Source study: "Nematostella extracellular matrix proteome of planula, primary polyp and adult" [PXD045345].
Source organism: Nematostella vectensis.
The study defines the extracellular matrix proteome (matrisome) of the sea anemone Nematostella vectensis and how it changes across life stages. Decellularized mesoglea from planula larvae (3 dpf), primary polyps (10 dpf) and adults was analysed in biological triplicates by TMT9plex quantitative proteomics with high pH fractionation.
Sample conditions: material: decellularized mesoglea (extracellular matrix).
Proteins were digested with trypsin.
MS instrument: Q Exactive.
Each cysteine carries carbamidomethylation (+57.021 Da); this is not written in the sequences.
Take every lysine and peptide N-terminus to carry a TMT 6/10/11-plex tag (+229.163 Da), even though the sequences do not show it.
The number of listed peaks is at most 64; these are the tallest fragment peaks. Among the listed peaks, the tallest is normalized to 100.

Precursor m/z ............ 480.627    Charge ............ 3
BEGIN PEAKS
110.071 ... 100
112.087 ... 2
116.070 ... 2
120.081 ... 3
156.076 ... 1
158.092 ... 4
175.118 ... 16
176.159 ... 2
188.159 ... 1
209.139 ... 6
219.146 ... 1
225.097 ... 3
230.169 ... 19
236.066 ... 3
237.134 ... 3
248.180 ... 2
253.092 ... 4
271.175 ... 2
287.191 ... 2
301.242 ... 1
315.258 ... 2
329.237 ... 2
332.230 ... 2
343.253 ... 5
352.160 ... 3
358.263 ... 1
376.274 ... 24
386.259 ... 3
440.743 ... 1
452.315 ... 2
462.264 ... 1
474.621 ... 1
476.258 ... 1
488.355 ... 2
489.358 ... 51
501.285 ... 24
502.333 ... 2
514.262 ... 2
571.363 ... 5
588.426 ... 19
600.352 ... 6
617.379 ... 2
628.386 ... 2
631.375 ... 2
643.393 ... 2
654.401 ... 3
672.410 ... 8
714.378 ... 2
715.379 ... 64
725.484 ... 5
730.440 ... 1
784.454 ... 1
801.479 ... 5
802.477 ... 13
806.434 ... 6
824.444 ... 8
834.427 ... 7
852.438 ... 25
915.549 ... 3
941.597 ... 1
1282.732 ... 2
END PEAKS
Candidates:
* GVDVDHVLK | 99%
PTMs: only the fixed ones
Elemental formula: C59[13C]8H112N14[15N]2O18
Precursor neutral mass: 1438.859 Da
Residues whose order the peaks leave open: none
Matched peaks: 110.071 (imm. H); 715.379 (b5); 489.358 (y2); 852.438 (b6); 501.285 (b3); 376.274 (y1); 230.169 (tag ion); 588.426 (y3); 824.444 (a6); 834.427 (b6-H2O); 600.352 (b4); 209.139 (internal HV-CO); 725.484 (y4); 253.092 (internal DH); 352.160 (internal VDH); 386.259 (b2); 237.134 (internal HV); 225.097 (internal DH-CO); 287.191 (b1); 358.263 (a2); 474.621 (precursor-H2O^3); 476.258 (b7^2)